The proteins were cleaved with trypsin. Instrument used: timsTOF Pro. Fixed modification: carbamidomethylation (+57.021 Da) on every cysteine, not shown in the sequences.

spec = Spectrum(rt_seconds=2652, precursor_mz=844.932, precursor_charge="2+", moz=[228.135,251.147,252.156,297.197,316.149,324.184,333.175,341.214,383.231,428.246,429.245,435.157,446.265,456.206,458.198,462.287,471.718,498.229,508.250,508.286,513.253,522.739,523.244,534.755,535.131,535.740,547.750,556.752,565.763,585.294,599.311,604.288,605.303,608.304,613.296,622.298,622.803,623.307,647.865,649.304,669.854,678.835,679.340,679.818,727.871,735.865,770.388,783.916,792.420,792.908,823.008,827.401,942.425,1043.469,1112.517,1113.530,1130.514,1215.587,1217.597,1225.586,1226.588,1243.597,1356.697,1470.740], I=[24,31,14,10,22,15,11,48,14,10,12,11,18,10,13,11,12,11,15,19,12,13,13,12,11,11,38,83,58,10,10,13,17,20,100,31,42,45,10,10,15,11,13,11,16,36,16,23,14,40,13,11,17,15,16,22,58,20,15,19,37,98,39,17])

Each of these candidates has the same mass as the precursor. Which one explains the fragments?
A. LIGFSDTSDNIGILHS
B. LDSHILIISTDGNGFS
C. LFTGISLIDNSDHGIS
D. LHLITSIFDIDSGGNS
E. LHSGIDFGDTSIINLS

LHSGIDFGDTSIINLS, choice E.

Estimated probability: 99%
What each peak is:
333.175	y3 +NLS
446.265	y4 +I
251.147	b2 +LH
508.286	b5 +SGI
623.307	b6 +D
770.388	b7 +F
827.401	b8 +G
942.425	b9 +D
471.718	b9^2
1043.469	b10 +T
1130.514	b11 +S
565.763	b11^2
1243.597	b12 +I
622.298	b12^2
1356.697	b13 +I
678.835	b13^2
1470.740	b14 +N
735.865	b14^2
792.420	b15^2 +L
316.149	y3-NH3
428.246	y4-H2O
605.303	b6-H2O
1112.517	b11-H2O
556.752	b11-H2O^2
1225.586	b12-H2O
613.296	b12-H2O^2
228.135	internal-IN
341.214	internal-IIN
622.803	b12^2 isotope
679.340	b13^2 isotope
1113.530	b11-H2O isotope